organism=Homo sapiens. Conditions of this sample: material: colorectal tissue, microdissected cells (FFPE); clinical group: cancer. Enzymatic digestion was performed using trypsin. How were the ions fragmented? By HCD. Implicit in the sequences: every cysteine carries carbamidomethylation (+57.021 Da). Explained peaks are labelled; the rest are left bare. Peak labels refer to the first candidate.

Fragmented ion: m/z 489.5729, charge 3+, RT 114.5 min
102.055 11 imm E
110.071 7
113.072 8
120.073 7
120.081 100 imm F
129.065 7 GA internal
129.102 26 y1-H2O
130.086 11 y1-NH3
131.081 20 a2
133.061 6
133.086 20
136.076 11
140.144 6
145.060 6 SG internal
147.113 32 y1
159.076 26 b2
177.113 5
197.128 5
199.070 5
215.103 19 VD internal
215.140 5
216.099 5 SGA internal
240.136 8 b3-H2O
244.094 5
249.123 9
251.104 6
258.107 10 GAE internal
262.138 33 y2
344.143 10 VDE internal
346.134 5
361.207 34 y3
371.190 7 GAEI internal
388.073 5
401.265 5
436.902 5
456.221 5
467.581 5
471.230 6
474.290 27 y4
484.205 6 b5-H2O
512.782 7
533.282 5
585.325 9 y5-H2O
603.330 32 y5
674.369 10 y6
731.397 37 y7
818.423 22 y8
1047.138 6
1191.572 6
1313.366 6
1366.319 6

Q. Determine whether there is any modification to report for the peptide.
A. No, none.

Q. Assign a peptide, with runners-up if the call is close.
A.
  GTVDEFSGAEIVDK | confident

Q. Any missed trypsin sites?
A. No, none.

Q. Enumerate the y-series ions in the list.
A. y1, y2, y3, y4, y5, y6, y7 and y8.